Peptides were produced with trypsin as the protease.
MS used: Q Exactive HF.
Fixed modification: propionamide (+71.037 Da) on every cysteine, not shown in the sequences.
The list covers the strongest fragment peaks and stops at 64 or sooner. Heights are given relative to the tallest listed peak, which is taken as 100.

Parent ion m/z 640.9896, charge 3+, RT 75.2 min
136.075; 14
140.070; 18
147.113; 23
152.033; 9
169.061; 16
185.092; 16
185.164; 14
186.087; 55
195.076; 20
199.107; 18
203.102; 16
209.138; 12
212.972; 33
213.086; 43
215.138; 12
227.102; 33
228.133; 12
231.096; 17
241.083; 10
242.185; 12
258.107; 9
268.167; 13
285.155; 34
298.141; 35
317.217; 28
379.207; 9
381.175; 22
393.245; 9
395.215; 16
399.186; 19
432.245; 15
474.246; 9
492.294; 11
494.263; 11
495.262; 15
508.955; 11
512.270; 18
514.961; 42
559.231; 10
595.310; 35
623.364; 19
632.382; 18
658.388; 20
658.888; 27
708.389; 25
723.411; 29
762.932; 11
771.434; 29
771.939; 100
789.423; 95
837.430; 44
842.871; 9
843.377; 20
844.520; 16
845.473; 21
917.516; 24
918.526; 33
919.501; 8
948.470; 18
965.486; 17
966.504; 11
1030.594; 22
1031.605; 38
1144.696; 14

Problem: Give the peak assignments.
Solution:
mz,ion
186.087,b2
837.430,y7
595.310,y5
285.155,b3
317.217,y3
708.389,y6
147.113,y1
843.377,b8
948.470,y8-NH3
965.486,y8
169.061,b2-NH3
432.245,y4
495.262,b5-NH3
136.075,immonium Y
242.185,y2-H2O
474.246,y8-H2O(2+)

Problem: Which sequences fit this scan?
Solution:
- GQVLNSDELQELYDGLK [99%]
Likely also present: ETFPEATIIKPAEIFGR (3+, m/z 640.35): b2 231.096, y3 379.207, y4 492.294, y7 789.423, y8 917.516